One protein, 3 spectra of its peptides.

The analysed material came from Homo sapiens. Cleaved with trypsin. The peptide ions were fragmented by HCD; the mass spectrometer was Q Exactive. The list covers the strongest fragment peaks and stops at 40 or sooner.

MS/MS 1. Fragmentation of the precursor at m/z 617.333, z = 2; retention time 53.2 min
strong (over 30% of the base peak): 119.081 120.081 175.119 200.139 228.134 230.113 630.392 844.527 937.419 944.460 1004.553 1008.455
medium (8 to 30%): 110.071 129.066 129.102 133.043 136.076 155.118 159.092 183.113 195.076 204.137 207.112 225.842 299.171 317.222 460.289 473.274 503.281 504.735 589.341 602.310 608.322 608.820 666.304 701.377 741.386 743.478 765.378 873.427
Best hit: TQC[+57.0215]TLGLTALR - firm
Ions assigned:
| m/z | ion |
|---|---|
| 1004.55 | y9 |
| 230.11 | b2 |
| 630.39 | y6 |
| 175.12 | y1 |
| 844.53 | y8 |
| 743.48 | y7 |
| 460.29 | y4 |
| 608.82 | prec-NH3^2 |
| 133.04 | Imm-C(cam) |
| 608.32 | prec-H2O^2 |

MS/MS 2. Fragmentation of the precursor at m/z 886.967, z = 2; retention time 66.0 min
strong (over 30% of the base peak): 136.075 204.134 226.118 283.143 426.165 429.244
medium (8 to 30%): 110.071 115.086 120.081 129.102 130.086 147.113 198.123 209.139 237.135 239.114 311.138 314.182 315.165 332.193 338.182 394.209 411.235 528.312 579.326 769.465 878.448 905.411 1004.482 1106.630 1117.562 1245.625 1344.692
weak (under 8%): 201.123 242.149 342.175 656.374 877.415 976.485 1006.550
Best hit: YFDLQTHVIQVPQGK - firm
Ions assigned:
| m/z | ion |
|---|---|
| 429.24 | y4 |
| 136.08 | Imm-Y |
| 283.14 | a2 |
| 426.17 | b3 |
| 226.12 | PQ internal |
| 204.13 | y2 |
| 110.07 | Imm-H |
| 1344.69 | b11 |
| 120.08 | Imm-F |
| 1004.48 | b8 |
| 129.10 | y1-H2O |
| 1245.63 | b10 |
| 315.17 | y3-NH3 |
| 905.41 | b7 |
| 1117.56 | b9 |
| 239.11 | TH internal |
| 528.31 | y5 |
| 338.18 | THV internal |
| 332.19 | y3 |
| 311.14 | b2 |
| 314.18 | y3-H2O |
| 147.11 | y1 |
| 198.12 | PQ-CO internal |
| 878.45 | prec-NH3^2 |
| 237.14 | HV internal |
| 130.09 | y1-NH3 |
| 1106.63 | y10 |
| 411.24 | y4-H2O |
| 209.14 | HV-CO internal |
| 877.42 | a7 |
| 976.49 | a8 |
| 242.15 | LQ internal |
| 656.37 | y6 |

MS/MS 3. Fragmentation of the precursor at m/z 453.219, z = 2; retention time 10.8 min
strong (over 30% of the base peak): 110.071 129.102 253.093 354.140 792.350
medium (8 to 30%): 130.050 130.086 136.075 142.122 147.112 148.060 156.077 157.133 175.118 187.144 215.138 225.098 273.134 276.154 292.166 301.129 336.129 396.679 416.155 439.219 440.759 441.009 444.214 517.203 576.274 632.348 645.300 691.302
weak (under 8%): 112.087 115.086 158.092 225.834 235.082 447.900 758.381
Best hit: ITDHYKE - firm
Ions assigned:
| m/z | ion |
|---|---|
| 110.07 | Imm-H |
| 792.35 | y6 |
| 354.14 | TDH internal |
| 253.09 | DH internal |
| 148.06 | y1 |
| 187.14 | a2 |
| 691.30 | y5 |
| 136.08 | Imm-Y |
| 444.21 | prec-H2O^2 |
| 301.13 | HY internal |
| 336.13 | TDH-H2O internal |
| 215.14 | b2 |
| 276.15 | y2 |
| 517.20 | TDHY internal |
| 576.27 | y4 |
| 273.13 | HY-CO internal |
| 439.22 | y3 |
| 416.16 | DHY internal |
| 396.68 | y6^2 |
| 292.17 | YK internal |
| 225.10 | DH-CO internal |
| 130.05 | y1-H2O |
| 758.38 | b6 |

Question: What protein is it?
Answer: PHD finger protein 10 (PHF10, Q8WUB8).

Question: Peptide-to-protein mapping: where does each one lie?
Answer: TQCTLGLTALR (132-142), ITDHYKE (173-179), YFDLQTHVIQVPQGK (225-239).

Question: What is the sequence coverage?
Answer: The sequence coverage is 33 of 498 residues, equal to 7%.